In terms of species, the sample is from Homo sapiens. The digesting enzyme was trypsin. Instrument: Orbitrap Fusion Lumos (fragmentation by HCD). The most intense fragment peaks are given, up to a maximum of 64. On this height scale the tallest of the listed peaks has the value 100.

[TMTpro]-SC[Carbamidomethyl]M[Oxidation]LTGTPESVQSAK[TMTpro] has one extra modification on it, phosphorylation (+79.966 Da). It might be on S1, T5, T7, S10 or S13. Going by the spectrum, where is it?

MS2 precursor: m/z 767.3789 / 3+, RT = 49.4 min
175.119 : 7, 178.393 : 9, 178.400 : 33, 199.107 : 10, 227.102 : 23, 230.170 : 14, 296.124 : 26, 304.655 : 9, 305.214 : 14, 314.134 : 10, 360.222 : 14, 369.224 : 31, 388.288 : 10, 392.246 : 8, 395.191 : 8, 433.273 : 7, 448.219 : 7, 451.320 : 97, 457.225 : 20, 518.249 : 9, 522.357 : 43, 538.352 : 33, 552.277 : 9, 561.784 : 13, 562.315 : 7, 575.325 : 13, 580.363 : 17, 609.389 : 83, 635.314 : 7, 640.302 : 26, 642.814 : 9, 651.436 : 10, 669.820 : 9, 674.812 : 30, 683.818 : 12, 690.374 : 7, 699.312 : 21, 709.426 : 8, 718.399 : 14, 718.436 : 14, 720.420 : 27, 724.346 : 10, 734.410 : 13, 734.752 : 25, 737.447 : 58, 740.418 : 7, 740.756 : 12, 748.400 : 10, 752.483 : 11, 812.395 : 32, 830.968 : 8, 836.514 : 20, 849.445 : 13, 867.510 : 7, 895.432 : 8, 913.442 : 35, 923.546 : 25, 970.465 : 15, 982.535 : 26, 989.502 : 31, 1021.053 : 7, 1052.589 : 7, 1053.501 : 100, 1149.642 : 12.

Supporting ion data: b5+ at 913.442 and b6+ at 970.465. Fit: T7, not T5. With the modification on T7 there is a fit to y8++ at 575.325, y6+ at 923.546 and y8+ at 1149.642; with it on S10 there is not. Ion evidence (b3+ at 699.312, b4+ at 812.395 and b5+ at 913.442) fits T7, not S1. T7 is the site: [TMTpro]-SC[Carbamidomethyl]M[Oxidation]LTGT[Phospho]PESVQSAK[TMTpro].

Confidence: very high
Fragment annotation: 199.107: int(PE-CO); 227.102: int(PE); 296.124: int(PES-H2O); 305.214: tag ion; 314.134: int(PES); 360.222: y4-H2O++; 369.224: y4++; 392.246: b1+; 451.320: y1+; 522.357: y2+; 552.277: b2+; 575.325: y8++; 609.389: y3+; 635.314: b3-CH4SO+; 699.312: b3+; 720.420: y4-NH3+; 737.447: y4+; 748.400: b4-CH4SO+; 812.395: b4+; 836.514: y5+; 849.445: b5-CH4SO+; 895.432: b5-H2O+; 913.442: b5+; 923.546: y6+; 970.465: b6+; 1052.589: y7+; 1053.501: b7-H3PO4+; 1149.642: y8+